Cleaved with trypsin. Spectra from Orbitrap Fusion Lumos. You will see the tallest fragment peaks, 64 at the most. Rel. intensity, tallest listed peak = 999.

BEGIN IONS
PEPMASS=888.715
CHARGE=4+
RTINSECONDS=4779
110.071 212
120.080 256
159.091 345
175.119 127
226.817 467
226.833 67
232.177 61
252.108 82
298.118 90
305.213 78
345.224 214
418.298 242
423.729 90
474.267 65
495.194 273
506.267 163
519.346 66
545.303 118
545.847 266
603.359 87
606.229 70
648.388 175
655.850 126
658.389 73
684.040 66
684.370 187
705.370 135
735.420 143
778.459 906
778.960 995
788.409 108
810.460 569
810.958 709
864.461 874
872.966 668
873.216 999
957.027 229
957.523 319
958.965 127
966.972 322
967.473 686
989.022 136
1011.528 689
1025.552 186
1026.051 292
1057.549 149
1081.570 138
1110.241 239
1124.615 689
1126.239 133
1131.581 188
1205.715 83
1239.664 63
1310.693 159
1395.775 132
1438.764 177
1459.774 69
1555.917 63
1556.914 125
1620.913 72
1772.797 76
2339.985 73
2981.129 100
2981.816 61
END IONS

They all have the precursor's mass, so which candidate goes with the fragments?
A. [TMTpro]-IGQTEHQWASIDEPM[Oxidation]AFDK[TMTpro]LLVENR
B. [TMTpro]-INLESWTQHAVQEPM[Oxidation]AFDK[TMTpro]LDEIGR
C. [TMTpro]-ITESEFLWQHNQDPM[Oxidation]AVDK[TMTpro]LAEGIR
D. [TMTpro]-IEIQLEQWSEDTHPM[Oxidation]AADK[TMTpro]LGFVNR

The answer is C, [TMTpro]-ITESEFLWQHNQDPM[Oxidation]AVDK[TMTpro]LAEGIR. b and y ion matches: 2 for A, 4 for B, 23 for C and 2 for D.

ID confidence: 99%
Explained peaks: H immonium (110.07), F immonium (120.08), W immonium (159.09), y1 (175.12), int(HN) (252.11), cleaved tag (305.21), y3 (345.22), b1 (418.30), y4 (474.27), int(HNQD) (495.19), b2 (519.35), y5 (545.30), y7 2+ (545.85), y8 2+ (603.36), b3 (648.39), y6 (658.39), y16 3+ (705.37), b4 (735.42), y12-CH4SO 2+ (778.46), y12-CH4SO 2+ M+1 (778.96), b10 2+ (788.41), y12 2+ (810.46), y12 2+ M+1 (810.96), b5 (864.46), y15-CH4SO 2+ (957.03), y15-CH4SO 2+ M+1 (957.52), b13 2+ (966.97), b13 2+ M+1 (967.47), y15 2+ (989.02), b6 (1011.53), y16-CH4SO 2+ (1025.55), y16-CH4SO 2+ M+1 (1026.05), y16 2+ (1057.55), b7 (1124.62), y8 (1205.72), b8 (1310.69), b9 (1438.76), y12-CH4SO (1555.92)